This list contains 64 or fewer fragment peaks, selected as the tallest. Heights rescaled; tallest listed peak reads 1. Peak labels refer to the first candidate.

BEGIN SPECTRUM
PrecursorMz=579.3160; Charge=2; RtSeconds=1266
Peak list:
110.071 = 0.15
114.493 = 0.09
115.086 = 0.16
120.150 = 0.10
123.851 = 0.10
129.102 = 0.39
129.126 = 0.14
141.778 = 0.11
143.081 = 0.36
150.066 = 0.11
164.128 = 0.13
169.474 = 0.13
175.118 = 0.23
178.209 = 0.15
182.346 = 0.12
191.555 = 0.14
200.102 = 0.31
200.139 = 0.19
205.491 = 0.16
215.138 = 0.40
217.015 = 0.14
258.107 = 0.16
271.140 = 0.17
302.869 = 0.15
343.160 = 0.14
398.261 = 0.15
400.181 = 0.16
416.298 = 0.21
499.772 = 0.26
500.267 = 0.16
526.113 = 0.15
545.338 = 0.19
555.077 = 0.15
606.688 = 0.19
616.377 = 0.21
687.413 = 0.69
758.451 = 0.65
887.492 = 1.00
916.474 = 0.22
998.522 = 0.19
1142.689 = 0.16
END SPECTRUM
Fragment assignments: y1 = 175.118, y3 = 416.298, y4 = 545.338, y5 = 616.377, y6 = 687.413, y7 = 758.451, y8 = 887.492, b2 = 143.081, b3 = 271.140, b4 = 400.181, y9-NH3 = 998.522, a2 = 115.086, internal AQ = 200.102, internal QE = 258.107, internal EAAA = 343.160
Sequence: AAQEAAAEKLR 99%
Mods: none
Formula: C48H84N16O17
Precursor error: -2.2 ppm
Explained intensity: 53%
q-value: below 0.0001
Protein match: Ribosomal large subunit pseudouridine synthase B (Fjoh_1384, A5FK52)
Protein positions: 45-55
Species: Flavobacterium johnsoniae
Observed mass: 1156.617 Da
Residues the ladder does not order: K9-L10

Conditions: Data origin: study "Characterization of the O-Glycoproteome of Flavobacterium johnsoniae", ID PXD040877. Origin (species): Flavobacterium johnsoniae UW101. Sample conditions: strain: UW101; extract: SDS-PAGE gel bands, trypsin digest. Protein digestion was performed with trypsin. The data come from Orbitrap Fusion Lumos.